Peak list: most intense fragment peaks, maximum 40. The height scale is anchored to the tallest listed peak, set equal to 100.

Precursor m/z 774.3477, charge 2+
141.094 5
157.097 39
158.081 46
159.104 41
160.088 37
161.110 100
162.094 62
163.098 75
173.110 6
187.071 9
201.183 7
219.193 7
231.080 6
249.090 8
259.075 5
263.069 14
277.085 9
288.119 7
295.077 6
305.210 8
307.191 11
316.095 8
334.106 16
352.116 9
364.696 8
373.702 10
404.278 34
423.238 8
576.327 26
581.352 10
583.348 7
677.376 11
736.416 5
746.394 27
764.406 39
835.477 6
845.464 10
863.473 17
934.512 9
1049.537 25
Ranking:
1) [iTRAQ8plex]-VGDTSVADM[Oxidation]M[Oxidation]EG (secure)
Mods: an iTRAQ 8-plex tag on the N-terminus, oxidation on M9 and oxidation on M10
Chemical formula: C54[13C]7H102N15[15N]O26S2
Theoretical neutral mass: 1546.6798 Da
Precursor mass error: +0.7 ppm
Explained intensity: 33%
Bonds covered: 8 of 11
Source protein: YbaK/aminoacyl-tRNA synthetase-associated domain-containing protein (PTTT1_LOCUS49596, A0A8J9X837)
Residues: 238-249
Ion assignments:
764.41 b5
404.28 b1
746.39 b5-H2O
576.33 b3
1049.54 b8
863.47 b6
334.11 y3-H2O
677.38 b4
845.46 b6-H2O
352.12 y3
187.07 y2-H2O
934.51 b7
305.21 whole tag
288.12 y3-CH4SO
835.48 a6
736.42 a5

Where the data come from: The sample originates from Phaeodactylum tricornutum. Conditions of this sample: material: cells. Protein digestion was performed with trypsin. Data acquired on LTQ Orbitrap Velos.